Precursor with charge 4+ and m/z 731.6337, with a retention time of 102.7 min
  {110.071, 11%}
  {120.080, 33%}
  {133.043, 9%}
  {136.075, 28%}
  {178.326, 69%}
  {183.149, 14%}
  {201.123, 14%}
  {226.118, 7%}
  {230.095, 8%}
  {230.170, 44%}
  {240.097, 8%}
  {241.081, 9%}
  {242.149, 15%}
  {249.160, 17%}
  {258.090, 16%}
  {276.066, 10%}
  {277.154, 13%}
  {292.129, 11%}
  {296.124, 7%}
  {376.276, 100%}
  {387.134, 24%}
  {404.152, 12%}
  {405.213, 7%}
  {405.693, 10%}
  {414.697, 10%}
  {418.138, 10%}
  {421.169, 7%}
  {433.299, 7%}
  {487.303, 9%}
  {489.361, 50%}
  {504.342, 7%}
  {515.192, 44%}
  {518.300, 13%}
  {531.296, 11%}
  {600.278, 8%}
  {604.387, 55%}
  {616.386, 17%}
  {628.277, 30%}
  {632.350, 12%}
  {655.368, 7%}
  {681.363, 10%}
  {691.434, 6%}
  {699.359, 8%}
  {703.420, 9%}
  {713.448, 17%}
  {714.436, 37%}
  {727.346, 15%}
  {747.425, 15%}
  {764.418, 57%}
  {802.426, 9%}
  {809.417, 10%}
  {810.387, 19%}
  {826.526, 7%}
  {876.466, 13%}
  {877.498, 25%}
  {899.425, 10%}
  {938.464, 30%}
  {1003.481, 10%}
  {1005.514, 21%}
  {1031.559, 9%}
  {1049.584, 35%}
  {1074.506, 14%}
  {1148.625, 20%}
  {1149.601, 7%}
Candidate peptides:
1) YLLQYQEPIPC[Carbamidomethyl]EQLVTALC[Carbamidomethyl]DIK[TMT6plex] (firm)
Mods: carbamidomethylation on C11, carbamidomethylation on C19 and a TMT 6/10/11-plex tag on K22
Chemical formula: C129[13C]4H212N29[15N]O39S2
Share of listed intensity explained: 52%
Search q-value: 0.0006
Source protein: Proteasome subunit alpha type-4 (PSMA4, P25789)
Protein positions: 97-118
Taxon: Homo sapiens
Measured neutral mass: 2922.506 Da
Stretches of unproven order: Y1-L2, L3-Q4, P8-V15, T16-A17
Fragment annotation:
y1+: 376.276
y4+: 764.418
y3+: 604.387
y2+: 489.361
cleaved tag: 230.170
internal PC[Carbamidomethyl]EQ: 515.192
y7+: 1049.584
b7+: 938.464
internal PC[Carbamidomethyl]EQL: 628.277
imm. Y: 136.075
y5+: 877.498
internal PC[Carbamidomethyl]E: 387.134
a2+: 249.160
internal PC[Carbamidomethyl]EQLV: 727.346
b4+: 518.300
b2+: 277.154
b5+: 681.363
internal C[Carbamidomethyl]EQ: 418.138
b6+: 809.417
imm. C(cam): 133.043
internal YQE: 421.169
internal LQY: 405.213

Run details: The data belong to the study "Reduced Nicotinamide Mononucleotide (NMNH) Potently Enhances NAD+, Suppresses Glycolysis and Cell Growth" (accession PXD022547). The sample comes from Homo sapiens. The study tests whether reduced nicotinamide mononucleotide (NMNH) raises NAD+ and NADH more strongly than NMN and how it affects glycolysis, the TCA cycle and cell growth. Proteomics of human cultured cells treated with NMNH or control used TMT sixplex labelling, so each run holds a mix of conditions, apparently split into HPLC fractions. Digested with trypsin. Spectra were acquired by HCD fragmentation; the instrument was Orbitrap Fusion Lumos.